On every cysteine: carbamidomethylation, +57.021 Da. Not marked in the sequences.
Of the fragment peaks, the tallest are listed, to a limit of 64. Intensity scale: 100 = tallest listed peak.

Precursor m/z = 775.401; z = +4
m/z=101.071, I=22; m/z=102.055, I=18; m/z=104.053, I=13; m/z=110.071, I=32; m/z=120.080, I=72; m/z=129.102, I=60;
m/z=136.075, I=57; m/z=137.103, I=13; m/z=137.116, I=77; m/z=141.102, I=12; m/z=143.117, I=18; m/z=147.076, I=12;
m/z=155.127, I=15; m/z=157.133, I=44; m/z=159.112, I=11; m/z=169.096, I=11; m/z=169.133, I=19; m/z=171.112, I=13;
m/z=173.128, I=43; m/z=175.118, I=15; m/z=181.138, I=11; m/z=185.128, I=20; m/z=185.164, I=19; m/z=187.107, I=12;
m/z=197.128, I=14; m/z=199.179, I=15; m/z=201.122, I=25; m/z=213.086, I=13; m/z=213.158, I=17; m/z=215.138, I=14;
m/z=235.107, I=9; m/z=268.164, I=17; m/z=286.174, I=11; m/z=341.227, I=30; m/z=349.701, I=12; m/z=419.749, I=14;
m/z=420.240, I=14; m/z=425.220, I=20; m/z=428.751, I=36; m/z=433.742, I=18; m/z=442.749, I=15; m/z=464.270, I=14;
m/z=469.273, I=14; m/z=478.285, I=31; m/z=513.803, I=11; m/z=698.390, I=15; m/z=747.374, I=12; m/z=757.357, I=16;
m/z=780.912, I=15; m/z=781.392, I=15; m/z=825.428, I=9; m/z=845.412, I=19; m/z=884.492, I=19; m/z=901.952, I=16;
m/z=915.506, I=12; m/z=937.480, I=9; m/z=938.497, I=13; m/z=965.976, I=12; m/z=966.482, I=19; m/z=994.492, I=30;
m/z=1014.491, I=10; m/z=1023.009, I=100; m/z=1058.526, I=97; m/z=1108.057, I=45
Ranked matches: {"RAIKNDSVVAGGGAIEMELSKYLRDYSR": "good"}
Modifications: none | Chemical formula: C133H220N40O43S | Source protein: T-complex protein 1 subunit eta (CCT7, Q99832) | Location: 398-425 | Organism: Homo sapiens | Observed mass: 3097.575 Da | Order not shown by the fragments: R1-I3, K4-D6, S7-V8, E16-D25, Y26-S27
What each peak is: 175.118 y(1) | 425.220 y(3) | 845.412 y(13)++ | 901.952 y(14)++ | 937.480 y(15)++ | 965.976 y(16)++ | 994.492 y(17)++ | 1023.009 y(18)++ | 1058.526 y(19)++ | 1108.057 y(20)++ | 341.227 b(3) | 698.390 b(6) | 349.701 b(6)++ | 884.492 b(8) | 442.749 b(8)++ | 1014.491 y(18)-NH3++ | 433.742 b(8)-H2O++ | 268.164 int. SVV-H2O | 286.174 int. SVV | 102.055 E immonium | 104.053 M immonium | 136.075 Y immonium | 966.482 y(16)++ M+1

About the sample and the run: Sample organism: Homo sapiens. The protein sample was treated with trypsin for digestion. Peptides were fragmented with HCD.